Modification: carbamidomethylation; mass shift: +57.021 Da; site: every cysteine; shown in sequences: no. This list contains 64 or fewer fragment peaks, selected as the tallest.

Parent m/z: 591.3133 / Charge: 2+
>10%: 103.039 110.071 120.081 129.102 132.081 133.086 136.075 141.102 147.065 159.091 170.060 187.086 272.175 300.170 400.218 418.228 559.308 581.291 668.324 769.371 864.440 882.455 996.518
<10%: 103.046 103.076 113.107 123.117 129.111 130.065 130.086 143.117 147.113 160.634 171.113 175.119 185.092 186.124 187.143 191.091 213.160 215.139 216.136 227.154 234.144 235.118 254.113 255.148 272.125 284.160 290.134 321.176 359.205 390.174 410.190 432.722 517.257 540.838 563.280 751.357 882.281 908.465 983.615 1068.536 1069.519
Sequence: LWLTSYPSSK
Assignment confidence: secure
Molecular formula: C56H84N12O16 | Theoretical neutral mass: 1180.6128 Da | Precursor error: -0.7 ppm | Explained intensity: 59% | Bond coverage: 9 of 9 | Protein match: Dynein axonemal heavy chain 12 (DNAH12, Q6ZR08) | Location: 2584-2593 | Species: Homo sapiens | Measured neutral mass: 1180.612 Da | Order not fixed by the main ion series: none
Peak labels: 129.102 [y1-H2O], 130.086 [y1-NH3], 136.075 [imm(Y)], 147.113 [y1], 159.091 [imm(W)], 185.092 [internal PS], 187.143 [internal LT-CO], 215.139 [internal LT], 216.136 [y2-H2O], 234.144 [y2], 254.113 [internal PSS-H2O], 272.125 [internal PSS], 272.175 [a2], 300.170 [b2], 321.176 [y3], 400.218 [y4-H2O], 418.228 [y4], 432.722 [y8-H2O^2], 563.280 [y5-H2O], 581.291 [y5], 668.324 [y6], 751.357 [y7-H2O], 769.371 [y7], 864.440 [y8-H2O], 882.455 [y8], 1068.536 [y9]

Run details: Origin (species): Homo sapiens. The sample: material: ejaculated spermatozoa. The peptides result from digestion with trypsin. Note that fragmentation was by HCD.